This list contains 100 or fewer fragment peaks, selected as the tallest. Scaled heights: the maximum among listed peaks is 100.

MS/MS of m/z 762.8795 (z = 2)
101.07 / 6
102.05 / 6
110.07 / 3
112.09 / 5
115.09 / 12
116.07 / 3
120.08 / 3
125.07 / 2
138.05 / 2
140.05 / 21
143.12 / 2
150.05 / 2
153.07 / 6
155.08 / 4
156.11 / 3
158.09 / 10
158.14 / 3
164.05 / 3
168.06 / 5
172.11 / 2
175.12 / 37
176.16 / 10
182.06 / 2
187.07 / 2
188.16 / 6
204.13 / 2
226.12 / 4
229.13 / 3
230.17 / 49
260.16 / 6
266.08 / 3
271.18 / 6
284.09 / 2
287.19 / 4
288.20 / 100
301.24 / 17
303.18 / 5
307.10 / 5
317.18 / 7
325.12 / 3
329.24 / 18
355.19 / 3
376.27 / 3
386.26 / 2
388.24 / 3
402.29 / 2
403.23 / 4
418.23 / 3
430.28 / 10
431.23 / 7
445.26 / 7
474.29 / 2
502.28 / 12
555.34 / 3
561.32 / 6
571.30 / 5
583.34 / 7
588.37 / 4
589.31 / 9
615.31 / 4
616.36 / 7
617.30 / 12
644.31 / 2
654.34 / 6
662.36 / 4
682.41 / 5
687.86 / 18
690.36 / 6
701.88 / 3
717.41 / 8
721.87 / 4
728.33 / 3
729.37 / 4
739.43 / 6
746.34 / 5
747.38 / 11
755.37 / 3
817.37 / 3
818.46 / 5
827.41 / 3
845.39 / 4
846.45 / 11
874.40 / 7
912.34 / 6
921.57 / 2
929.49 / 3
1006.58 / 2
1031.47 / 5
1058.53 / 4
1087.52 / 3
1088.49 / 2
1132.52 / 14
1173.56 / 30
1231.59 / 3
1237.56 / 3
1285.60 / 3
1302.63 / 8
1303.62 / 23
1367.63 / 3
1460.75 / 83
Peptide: [TMT6plex]-VTWTEM[Oxidation]EDLR (confident)
Elemental formula: C63[13C]4H106N15[15N]O22S | Calculated monoisotopic mass: 1523.7493 Da | Error: -3.2 ppm | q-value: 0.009 | From protein: Neogenin/DCC (A0A0A7LUI7) | Position in protein: 875-884 | Protein's organism: Nematostella vectensis
Interpreted peaks:
175.12,y(1)
288.20,y(2)
403.23,y(3)
329.24,b(1)
430.28,b(2)
616.36,b(3)
717.41,b(4)
846.45,b(5)
1237.56,b(8)
158.09,y(1)-17
271.18,y(2)-17
615.31,y(5)-64
845.39,y(7)-64
1031.47,y(8)-64
1132.52,y(9)-64
929.49,b(6)-64
1058.53,b(7)-64
1173.56,b(8)-64
301.24,a(1)
402.29,a(2)
588.37,a(3)
818.46,a(5)
102.05,imm E
112.09,imm R-17
230.17,tag ion

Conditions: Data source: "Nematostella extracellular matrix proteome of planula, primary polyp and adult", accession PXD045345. Species of origin: Nematostella vectensis. Sample details: material: decellularized mesoglea (extracellular matrix). Proteolytic enzyme: trypsin. What were the spectra measured on? Q Exactive.